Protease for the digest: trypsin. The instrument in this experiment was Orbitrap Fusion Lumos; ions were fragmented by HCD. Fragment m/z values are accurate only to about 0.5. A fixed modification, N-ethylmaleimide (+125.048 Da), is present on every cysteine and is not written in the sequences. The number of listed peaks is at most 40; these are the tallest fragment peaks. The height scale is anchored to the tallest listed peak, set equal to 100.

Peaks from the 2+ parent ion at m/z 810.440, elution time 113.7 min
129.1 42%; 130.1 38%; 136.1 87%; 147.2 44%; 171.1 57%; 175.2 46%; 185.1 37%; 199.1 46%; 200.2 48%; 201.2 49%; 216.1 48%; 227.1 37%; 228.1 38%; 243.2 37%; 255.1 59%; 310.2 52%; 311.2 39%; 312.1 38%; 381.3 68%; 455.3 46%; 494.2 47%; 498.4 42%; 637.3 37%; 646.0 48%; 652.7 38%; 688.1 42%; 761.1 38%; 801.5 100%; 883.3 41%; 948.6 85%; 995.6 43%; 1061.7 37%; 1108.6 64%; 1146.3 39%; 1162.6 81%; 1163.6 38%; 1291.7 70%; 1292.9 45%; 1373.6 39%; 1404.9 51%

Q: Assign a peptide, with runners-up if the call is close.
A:
1. QSLETICLLLAYK (prob. 99%)

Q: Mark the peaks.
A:
801.5: parent-H2O++
136.1: Imm-Y
948.6: y7+
1162.6: y9+
1291.7: y10+
381.3: y3+
1108.6: b9-H2O+
310.2: y2+
1404.9: y11+
216.1: b2+
494.2: y4+
199.1: b2-NH3+
1292.9: y10+ iso1
147.2: y1+
129.1: y1-H2O+
1163.6: y9+ iso1
1061.7: y8+